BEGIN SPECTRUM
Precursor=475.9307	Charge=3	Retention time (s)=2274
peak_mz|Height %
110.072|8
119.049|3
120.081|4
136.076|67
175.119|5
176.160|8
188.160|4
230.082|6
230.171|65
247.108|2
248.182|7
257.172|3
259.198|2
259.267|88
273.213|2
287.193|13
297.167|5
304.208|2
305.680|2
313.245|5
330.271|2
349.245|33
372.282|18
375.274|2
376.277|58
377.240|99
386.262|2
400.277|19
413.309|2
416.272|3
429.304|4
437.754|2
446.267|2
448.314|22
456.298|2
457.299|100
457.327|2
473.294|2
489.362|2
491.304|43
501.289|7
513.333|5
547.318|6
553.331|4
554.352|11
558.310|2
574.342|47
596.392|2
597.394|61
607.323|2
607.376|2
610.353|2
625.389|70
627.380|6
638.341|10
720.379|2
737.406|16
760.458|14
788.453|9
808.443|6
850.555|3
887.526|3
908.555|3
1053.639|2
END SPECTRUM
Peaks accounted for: 376.277: y(1)+, 491.304: y(2)+, 638.341: y(3)+, 287.193: b(1)+, 400.277: b(2)+, 457.299: b(3)+, 554.352: b(4)+, 625.389: b(5)+, 788.453: b(6)+, 473.294: y(2)-H2O+, 574.342: y(3)-CH4SO+, 737.406: y(4)-CH4SO+, 808.443: y(5)-CH4SO+, 607.376: b(5)-H2O+, 259.198: a(1)+, 372.282: a(2)+, 429.304: a(3)+, 597.394: a(5)+, 760.458: a(6)+, 136.076: imm(Y), 230.171: tag ion
Match: (+229.16)-GIGPAYM(+15.99)DK(+229.16)
Chance of being right: 99%
Also possible: nothing close
Chemical formula: C58[13C]8H106N12[15N]2O18S
Calculated mass: 1424.7739 Da
Mass error: -2.6 ppm
Explained intensity: 63%
Bonds covered: 8 of 8
Protein match: Adenylosuccinate synthetase (purA, P29726)
Protein's organism: Bacillus subtilis
Neutral mass: 1424.770 Da
Residues whose order the peaks leave open: none

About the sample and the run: The sample derives from Bacillus subtilis PY79. Sample conditions: strain: PY79; material: mature spores; extract: high pH reversed-phase peptide fraction; fraction: 4. The protease here was trypsin. Spectrometer: Orbitrap Fusion.